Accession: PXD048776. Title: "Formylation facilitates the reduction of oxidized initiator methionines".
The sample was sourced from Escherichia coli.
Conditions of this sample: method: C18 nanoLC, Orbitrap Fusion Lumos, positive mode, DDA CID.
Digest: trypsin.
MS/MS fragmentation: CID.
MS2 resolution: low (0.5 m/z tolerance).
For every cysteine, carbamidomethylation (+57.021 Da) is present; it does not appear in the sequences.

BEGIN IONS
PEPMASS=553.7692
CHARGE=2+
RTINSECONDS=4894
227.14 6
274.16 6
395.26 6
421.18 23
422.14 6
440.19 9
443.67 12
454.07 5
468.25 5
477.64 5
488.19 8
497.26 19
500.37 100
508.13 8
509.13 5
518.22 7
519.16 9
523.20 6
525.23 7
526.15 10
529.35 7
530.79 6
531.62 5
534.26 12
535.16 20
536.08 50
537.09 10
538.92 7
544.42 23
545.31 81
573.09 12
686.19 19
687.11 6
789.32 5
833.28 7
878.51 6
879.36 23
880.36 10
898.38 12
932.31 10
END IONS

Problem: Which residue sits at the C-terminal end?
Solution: Arginine, R.

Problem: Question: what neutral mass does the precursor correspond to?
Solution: 1105.524 Da, from (m/z − 1.00728) × 2.

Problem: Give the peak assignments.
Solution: 274.16 -> y_2, 421.18 -> y_3, 422.14 -> y_3 13C, 534.26 -> y_4, 573.09 -> b_5, 686.19 -> b_6, 687.11 -> b_6 13C, 833.28 -> b_7, 880.36 -> y_7, 932.31 -> b_8

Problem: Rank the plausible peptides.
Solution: {"(pyro)-QDTNMLFVR": "very likely"}

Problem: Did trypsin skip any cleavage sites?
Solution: No missed sites.